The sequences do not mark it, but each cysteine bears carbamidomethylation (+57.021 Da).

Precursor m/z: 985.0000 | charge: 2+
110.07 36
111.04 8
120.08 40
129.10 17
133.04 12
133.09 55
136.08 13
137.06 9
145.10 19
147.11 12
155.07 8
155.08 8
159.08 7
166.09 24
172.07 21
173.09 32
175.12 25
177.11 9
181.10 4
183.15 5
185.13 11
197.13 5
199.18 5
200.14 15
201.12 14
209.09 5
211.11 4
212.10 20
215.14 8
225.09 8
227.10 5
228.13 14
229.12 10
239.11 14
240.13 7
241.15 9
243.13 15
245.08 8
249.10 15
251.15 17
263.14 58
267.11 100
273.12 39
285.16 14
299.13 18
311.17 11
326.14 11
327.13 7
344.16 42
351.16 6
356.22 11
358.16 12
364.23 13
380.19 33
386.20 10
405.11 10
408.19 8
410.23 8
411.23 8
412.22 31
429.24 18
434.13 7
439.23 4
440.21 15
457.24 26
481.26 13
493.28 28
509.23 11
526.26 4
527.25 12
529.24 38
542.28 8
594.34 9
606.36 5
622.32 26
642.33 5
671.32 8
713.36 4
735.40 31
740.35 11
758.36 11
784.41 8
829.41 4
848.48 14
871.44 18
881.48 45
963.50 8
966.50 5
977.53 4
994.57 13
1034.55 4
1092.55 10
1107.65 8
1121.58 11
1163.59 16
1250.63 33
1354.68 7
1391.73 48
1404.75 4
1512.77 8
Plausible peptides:
  ATGNLSADELLELIHEPF	0.99
Modifications: none; Formula: C88H137N21O30; Calculated mass: 1967.9840 Da; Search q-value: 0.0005; Termini: one end was not made by the enzyme; Residues the ladder does not order: A1-T2, G3-N4, D8-L13, H15-E16
Peak annotations: 166.09 = y1; 263.14 = y2; 529.24 = y4; 642.33 = y5; 1354.68 = y11; 713.36 = y12^2; 1512.77 = y13; 173.09 = b2; 344.16 = b4; 457.24 = b5; 155.08 = b2-H2O; 212.10 = b3-H2O; 326.14 = b4-H2O; 327.13 = b4-NH3; 439.23 = b5-H2O; 440.21 = b5-NH3; 526.26 = b6-H2O; 527.25 = b6-NH3; 145.10 = a2; 429.24 = a5; 273.12 = internal-TGN; 285.16 = internal-GNL; 356.22 = internal-ELL; 358.16 = internal-DEL; 364.23 = internal-LIH; 380.19 = internal-IHE; 386.20 = internal-TGNL; 493.28 = internal-ELIH; 110.07 = H immonium; 120.08 = F immonium

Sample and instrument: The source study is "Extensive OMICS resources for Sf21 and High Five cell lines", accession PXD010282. The study covers Spodoptera frugiperda and Trichoplusia ni. Sample details: strain: Sf21; material: cells; extract: tryptic peptides, high pH reversed-phase prefractionated; method: MaxQuant Andromeda peak list, HCD FTMS. Enzyme: trypsin. Where isotope peaks gave a fragment's charge, it was converted to its singly charged m/z.